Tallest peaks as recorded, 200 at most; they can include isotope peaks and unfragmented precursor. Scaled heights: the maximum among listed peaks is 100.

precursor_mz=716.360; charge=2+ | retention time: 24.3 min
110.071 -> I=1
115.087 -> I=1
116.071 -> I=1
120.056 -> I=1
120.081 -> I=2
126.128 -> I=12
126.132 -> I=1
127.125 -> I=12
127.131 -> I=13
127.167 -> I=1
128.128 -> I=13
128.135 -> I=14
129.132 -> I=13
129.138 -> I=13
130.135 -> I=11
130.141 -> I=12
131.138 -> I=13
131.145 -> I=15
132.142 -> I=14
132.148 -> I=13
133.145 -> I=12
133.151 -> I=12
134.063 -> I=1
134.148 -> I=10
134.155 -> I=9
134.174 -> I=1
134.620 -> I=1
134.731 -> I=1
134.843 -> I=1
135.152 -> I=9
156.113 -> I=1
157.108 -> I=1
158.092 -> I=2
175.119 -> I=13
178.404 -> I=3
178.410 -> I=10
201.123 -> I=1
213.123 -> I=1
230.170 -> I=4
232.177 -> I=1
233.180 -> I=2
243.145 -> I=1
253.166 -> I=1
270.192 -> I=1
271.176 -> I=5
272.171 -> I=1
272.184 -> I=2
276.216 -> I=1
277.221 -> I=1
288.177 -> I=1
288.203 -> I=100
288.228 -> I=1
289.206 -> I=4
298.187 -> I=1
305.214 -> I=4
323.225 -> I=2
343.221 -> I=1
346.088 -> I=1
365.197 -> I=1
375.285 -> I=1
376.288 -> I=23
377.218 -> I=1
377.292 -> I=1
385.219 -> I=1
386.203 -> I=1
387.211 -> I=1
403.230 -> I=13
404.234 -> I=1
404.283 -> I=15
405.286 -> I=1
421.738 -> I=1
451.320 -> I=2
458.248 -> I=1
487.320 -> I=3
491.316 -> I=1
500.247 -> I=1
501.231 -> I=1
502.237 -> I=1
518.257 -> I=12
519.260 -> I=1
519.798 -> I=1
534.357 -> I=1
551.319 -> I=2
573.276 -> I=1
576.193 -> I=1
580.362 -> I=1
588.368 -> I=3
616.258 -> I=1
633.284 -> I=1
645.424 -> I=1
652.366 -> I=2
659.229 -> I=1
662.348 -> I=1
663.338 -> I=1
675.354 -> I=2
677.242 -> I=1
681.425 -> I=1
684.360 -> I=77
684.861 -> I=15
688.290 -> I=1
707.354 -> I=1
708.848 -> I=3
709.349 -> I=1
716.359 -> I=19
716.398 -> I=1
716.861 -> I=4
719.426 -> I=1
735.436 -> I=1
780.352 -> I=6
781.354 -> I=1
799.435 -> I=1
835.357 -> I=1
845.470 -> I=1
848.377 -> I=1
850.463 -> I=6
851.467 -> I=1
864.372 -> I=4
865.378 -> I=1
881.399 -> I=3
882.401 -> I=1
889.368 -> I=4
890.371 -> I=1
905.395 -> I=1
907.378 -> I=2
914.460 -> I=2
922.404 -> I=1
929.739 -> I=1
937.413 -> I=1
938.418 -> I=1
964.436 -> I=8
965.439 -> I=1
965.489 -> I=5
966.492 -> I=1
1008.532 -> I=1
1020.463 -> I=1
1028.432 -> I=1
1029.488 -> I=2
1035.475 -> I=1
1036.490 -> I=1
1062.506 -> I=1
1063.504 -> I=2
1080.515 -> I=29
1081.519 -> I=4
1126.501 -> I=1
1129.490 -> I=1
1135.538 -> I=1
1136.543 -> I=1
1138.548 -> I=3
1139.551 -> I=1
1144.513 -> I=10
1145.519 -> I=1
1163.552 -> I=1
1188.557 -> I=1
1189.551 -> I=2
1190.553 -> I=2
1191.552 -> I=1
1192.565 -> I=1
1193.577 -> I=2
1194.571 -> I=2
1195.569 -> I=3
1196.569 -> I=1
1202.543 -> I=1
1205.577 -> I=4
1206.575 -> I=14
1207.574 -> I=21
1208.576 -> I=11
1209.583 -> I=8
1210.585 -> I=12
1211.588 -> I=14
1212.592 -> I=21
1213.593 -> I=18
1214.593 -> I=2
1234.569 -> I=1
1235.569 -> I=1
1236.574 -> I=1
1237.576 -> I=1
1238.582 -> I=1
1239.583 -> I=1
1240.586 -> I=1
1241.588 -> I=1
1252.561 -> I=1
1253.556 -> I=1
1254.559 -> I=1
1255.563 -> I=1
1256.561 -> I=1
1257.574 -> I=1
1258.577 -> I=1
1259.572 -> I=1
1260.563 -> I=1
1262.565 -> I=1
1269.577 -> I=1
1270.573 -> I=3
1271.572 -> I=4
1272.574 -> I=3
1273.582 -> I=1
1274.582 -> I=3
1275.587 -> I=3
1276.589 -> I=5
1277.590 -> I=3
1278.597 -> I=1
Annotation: 175.119: y1; 288.203: y2; 403.230: y3; 518.257: y4; 633.284: y5; 780.352: y6; 881.399: y7; 1028.432: y8; 404.283: b1; 551.319: b2; 652.366: b3; 799.435: b4; 914.460: b5; 1029.488: b6; 1144.513: b7; 157.108: y1-18; 158.092: y1-17; 270.192: y2-18; 271.176: y2-17; 385.219: y3-18; 386.203: y3-17; 500.247: y4-18; 501.231: y4-17; 616.258: y5-17; 864.372: y7-17; 964.436: y8-64; 487.320: b2-64; 588.368: b3-64; 735.436: b4-64; 850.463: b5-64; 965.489: b6-64; 1080.515: b7-64; 1126.501: b7-18; 376.288: a1; 684.360: parent-64^2; 707.354: parent-18^2; 716.359: parent^2; 346.088: int(DDD); 120.081: F immonium; 305.214: cleaved tag; 126.128: reporter; 126.132: reporter; 127.125: reporter; 127.131: reporter; 128.128: reporter; 128.135: reporter; 129.132: reporter; 129.138: reporter; 130.135: reporter; 130.141: reporter; 131.138: reporter; 131.145: reporter; 132.142: reporter; 132.148: reporter; 133.145: reporter; 133.151: reporter; 134.148: reporter; 134.155: reporter; 135.152: reporter; 289.206: y2 13C; 377.292: a1 13C; 404.234: y3 13C; 405.286: b1 13C; 519.260: y4 13C; 684.861: parent-64^2 13C; 716.861: parent^2 13C; 781.354: y6 13C; 851.467: b5-64 13C; 865.378: y7-17 13C; 882.401: y7 13C; 965.439: y8-64 13C; 966.492: b6-64 13C; 1081.519: b7-64 13C; 1145.519: b7 13C
Peptide call: (tmtpro)-VM(ox)TFDDDIR (99%)
PTMs: a TMTpro tag on the N-terminus and oxidation on M2; Elemental formula: C55[13C]7H99N13[15N]2O21S; Theoretical neutral mass: 1430.7036 Da; Share of listed intensity explained: 70%; Bond coverage: 8 of 8; Protein: Armadillo repeat-containing protein 6 (ARMC6, Q6NXE6); Protein positions: 248-256; Order not fixed by the main ion series: none

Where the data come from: The sample was sourced from Homo sapiens. Conditions of this sample: strain: HCT116; material: cell lysate; extract: soluble fraction after 48-58 °C heat gradient; multiplexed treatments: water control, O-acetyl-ADP-ribose, ADP-ribose, nicotinamide, NAD, AMP (1 mM each). Digested with trypsin. The mass spectrometer used was Orbitrap Fusion Lumos, with HCD as the fragmentation method.